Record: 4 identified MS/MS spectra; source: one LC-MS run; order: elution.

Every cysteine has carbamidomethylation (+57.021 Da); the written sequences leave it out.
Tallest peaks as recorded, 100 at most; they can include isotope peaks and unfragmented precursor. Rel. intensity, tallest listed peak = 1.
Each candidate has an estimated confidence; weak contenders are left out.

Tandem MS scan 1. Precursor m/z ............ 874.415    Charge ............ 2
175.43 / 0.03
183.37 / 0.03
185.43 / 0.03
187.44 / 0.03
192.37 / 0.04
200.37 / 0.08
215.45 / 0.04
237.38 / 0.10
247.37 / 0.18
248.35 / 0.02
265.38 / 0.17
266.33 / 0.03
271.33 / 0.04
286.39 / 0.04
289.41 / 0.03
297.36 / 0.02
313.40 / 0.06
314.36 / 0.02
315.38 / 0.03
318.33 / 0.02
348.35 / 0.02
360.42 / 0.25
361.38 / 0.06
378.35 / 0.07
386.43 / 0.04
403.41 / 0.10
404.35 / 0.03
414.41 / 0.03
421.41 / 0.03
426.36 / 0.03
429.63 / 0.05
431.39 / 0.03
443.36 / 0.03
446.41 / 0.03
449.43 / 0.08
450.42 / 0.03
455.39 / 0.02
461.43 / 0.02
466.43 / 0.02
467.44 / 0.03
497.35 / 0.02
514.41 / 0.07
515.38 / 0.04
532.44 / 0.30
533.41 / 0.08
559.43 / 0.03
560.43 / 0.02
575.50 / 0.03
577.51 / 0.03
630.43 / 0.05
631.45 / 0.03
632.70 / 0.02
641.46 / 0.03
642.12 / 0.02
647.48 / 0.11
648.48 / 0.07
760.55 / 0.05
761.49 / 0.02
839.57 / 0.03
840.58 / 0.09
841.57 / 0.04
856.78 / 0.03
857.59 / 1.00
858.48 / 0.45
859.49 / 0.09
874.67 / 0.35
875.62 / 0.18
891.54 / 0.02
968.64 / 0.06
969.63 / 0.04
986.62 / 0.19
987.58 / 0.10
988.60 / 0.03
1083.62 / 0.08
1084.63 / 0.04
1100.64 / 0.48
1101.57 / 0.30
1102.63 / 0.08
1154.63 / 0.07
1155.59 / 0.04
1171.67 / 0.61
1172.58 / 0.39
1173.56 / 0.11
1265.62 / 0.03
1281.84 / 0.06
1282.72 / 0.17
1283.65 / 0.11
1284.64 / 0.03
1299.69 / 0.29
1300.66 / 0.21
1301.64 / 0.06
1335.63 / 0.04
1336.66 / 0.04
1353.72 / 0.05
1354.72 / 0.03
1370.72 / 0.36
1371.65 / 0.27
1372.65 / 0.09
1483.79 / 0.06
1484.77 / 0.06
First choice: YTIAQANEPLDENNR, firm, 99%
Theoretical neutral mass: 1746.8173 Da | Matched intensity: 76% | Neutral mass: 1746.815 Da
Marked peaks: {"857.59": "y7", "1171.67": "y10", "1100.64": "y9", "858.48": "y7 isotope", "1172.58": "y10 isotope", "1370.72": "y12", "1101.57": "y9 isotope", "532.44": "y4", "1299.69": "y11", "1371.65": "y12 isotope", "360.42": "b3-H2O", "1300.66": "y11 isotope", "986.62": "y8", "247.37": "b2-H2O", "1282.72": "y11-NH3", "265.38": "b2", "647.48": "y5", "1283.65": "y11-NH3 isotope", "987.58": "y8 isotope", "237.38": "a2", "403.41": "y3", "840.58": "y7-NH3", "449.43": "b4", "1083.62": "y9-NH3 or b10-H2O", "533.41": "y4 isotope", "648.48": "b6", "514.41": "y4-H2O", "378.35": "b3", "1154.63": "y10-NH3", "968.64": "y8-H2O", "1483.79": "y13", "1484.77": "y13 isotope", "1353.72": "y12-NH3", "760.55": "y6", "271.33": "y2-H2O", "1155.59": "y10-NH3 isotope", "841.57": "y7-NH3 isotope", "386.43": "y3-NH3", "1354.72": "y12-NH3 isotope", "577.51": "b5", "421.41": "a4", "404.35": "y3 isotope", "431.39": "b4-H2O", "839.57": "y7-H2O", "450.42": "b4 isotope", "559.43": "b5-H2O", "289.41": "y2", "988.60": "b9", "891.54": "b8", "761.49": "y6 isotope"}

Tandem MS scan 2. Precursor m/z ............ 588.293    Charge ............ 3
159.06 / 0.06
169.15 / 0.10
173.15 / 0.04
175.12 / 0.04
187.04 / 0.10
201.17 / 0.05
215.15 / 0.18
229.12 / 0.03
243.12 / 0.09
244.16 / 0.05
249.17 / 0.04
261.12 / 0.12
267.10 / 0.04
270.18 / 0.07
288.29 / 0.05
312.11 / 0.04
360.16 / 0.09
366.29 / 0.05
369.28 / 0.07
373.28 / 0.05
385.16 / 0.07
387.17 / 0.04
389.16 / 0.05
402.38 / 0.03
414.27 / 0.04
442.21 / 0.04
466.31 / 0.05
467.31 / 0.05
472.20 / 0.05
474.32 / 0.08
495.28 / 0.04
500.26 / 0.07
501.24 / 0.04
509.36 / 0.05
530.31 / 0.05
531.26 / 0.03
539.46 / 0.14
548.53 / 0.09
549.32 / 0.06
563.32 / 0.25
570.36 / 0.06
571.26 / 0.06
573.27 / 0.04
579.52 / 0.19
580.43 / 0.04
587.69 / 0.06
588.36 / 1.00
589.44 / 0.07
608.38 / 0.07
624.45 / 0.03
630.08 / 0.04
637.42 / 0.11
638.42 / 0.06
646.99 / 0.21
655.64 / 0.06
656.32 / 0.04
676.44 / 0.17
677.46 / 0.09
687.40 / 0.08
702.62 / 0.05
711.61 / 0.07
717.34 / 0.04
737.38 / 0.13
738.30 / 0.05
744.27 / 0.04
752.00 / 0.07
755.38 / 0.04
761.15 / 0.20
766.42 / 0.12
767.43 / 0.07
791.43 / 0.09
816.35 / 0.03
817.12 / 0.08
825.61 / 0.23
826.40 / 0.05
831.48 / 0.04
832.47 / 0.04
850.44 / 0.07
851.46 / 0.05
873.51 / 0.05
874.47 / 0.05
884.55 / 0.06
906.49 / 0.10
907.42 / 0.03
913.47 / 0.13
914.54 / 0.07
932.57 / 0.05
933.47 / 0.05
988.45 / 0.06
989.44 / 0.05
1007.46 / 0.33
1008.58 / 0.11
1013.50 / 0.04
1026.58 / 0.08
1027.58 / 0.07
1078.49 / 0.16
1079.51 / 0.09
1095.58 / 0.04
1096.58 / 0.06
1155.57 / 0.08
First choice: IEVEHELFEYNVNK, firm, 99%
Theoretical neutral mass: 1761.8574 Da | Matched intensity: 28% | Neutral mass: 1761.857 Da
Marked peaks: {"825.61": "y13^2", "646.99": "y10^2", "761.15": "y12^2", "215.15": "a2", "737.38": "b6", "913.47": "y7", "766.42": "y6", "261.12": "y2", "637.42": "y5", "243.12": "b2", "360.16": "y3", "1026.58": "y8", "474.32": "y4", "1155.57": "y9", "608.38": "b5", "914.54": "y7 isotope", "850.44": "b7", "369.28": "b6^2", "711.61": "y11^2", "767.43": "y6 isotope", "738.30": "b6 isotope", "851.46": "b7 isotope", "832.47": "b7-H2O"}

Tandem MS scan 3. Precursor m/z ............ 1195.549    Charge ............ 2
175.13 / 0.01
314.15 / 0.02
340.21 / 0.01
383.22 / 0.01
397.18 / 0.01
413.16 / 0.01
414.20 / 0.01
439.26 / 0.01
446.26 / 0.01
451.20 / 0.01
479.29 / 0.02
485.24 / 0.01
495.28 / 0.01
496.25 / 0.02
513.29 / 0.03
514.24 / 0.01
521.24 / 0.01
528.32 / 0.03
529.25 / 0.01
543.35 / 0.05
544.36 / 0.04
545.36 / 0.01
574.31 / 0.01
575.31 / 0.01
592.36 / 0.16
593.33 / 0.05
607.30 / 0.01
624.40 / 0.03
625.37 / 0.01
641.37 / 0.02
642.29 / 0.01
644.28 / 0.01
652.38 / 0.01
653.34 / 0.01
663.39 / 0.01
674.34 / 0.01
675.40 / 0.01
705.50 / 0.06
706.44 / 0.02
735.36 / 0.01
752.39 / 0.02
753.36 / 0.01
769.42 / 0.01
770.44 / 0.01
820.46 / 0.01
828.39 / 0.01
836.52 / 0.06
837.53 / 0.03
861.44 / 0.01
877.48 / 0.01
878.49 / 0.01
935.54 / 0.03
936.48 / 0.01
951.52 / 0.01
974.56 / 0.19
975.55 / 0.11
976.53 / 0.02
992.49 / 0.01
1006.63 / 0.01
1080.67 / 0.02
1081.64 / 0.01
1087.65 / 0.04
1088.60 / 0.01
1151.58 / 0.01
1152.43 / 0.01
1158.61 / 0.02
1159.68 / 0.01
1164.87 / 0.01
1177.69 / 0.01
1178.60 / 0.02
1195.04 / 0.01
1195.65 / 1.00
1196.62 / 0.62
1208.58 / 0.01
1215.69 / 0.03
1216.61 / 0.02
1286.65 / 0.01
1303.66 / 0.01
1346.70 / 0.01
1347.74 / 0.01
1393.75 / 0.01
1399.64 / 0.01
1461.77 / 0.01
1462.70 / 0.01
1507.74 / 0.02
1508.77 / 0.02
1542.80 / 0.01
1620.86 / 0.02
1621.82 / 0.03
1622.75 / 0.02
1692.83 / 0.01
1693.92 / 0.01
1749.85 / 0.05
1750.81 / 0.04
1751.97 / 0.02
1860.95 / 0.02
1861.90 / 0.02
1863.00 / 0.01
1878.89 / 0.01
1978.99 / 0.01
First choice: GQNNVQGACDMGALPGDLPGYQK, firm, 99%
Theoretical neutral mass: 2389.0791 Da | Matched intensity: 33% | Neutral mass: 2389.083 Da
Marked peaks: {"974.56": "y9", "592.36": "y5", "975.55": "y9 isotope", "705.50": "y6", "593.33": "y5 isotope", "1749.85": "y17", "1087.65": "y10", "1750.81": "y17 isotope", "1621.82": "y15", "1215.69": "y12", "624.40": "b6-NH3", "513.29": "b5", "496.25": "b5-NH3", "641.37": "b6", "1216.61": "y12 isotope", "1622.75": "y15 isotope", "1860.95": "y18-NH3", "1158.61": "y11", "1861.90": "y18-NH3 isotope", "706.44": "y6 isotope", "752.39": "b8-NH3", "397.18": "b4-NH3", "1088.60": "y10 isotope", "485.24": "a5", "1878.89": "b19-NH3", "414.20": "b4", "1692.83": "y16", "1542.80": "a16", "877.48": "y8", "1286.65": "b13-NH3", "642.29": "b6 isotope", "1693.92": "y16 isotope", "575.31": "y5-NH3", "625.37": "b6-NH3 isotope", "1346.70": "y13", "574.31": "y5-H2O", "1462.70": "y14 isotope", "1399.64": "b14-NH3", "1303.66": "b13", "1461.77": "y14", "820.46": "y7", "1159.68": "y11 isotope", "769.42": "b8"}

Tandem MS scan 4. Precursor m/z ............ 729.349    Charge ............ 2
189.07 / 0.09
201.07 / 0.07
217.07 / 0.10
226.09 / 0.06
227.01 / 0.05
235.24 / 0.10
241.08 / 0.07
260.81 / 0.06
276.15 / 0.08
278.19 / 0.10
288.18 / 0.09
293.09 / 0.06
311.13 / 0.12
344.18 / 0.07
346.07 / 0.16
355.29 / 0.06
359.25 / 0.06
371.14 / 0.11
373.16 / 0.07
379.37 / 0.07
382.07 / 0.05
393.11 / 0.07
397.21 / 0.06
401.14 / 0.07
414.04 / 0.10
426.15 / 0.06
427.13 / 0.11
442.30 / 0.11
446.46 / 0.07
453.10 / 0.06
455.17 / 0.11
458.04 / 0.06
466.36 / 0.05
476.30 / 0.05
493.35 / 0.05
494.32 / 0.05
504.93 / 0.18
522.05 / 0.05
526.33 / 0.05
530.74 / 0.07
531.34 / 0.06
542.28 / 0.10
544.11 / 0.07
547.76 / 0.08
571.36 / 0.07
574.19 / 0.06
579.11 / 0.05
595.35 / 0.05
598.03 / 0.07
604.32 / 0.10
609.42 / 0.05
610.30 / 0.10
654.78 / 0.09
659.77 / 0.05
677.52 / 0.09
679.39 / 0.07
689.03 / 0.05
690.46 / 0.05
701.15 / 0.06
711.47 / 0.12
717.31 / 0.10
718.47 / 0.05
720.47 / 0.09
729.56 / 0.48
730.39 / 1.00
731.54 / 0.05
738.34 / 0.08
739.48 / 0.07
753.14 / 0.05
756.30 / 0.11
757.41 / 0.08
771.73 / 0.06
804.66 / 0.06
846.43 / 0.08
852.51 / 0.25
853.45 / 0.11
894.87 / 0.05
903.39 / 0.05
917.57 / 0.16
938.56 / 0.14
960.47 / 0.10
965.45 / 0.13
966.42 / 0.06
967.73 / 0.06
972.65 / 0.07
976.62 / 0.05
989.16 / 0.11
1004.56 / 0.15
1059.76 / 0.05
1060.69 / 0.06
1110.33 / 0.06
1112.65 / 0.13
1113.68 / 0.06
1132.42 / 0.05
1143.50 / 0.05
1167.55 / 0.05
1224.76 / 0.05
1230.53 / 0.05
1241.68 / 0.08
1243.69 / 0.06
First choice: SEEFLNEYSLAR, firm, 99%
Theoretical neutral mass: 1456.6834 Da | Matched intensity: 16% | Neutral mass: 1456.683 Da
Marked peaks: {"852.51": "y7", "346.07": "b3", "1112.65": "y9", "965.45": "y8", "853.45": "y7 isotope", "217.07": "b2", "189.07": "a2", "720.47": "precursor-H2O^2", "1241.68": "y10", "738.34": "y6", "359.25": "y3", "1113.68": "y9 isotope", "966.42": "y8 isotope", "609.42": "y5"}

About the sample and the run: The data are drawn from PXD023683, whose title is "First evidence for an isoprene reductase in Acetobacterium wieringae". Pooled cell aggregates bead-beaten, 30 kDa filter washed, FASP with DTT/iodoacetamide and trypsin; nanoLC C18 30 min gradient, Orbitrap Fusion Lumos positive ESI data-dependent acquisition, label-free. Conditions of this sample: organism: enrichment culture (Acetobacterium wieringae and Comamonas sp.); material: cells; medium: H2/bicarbonate minimal medium; treatment: isoprene; time: 10 days. Protease for the digest: trypsin. MS2 spectra: HCD, acquired on Orbitrap Fusion Lumos. Fragment tolerance: 0.5 m/z.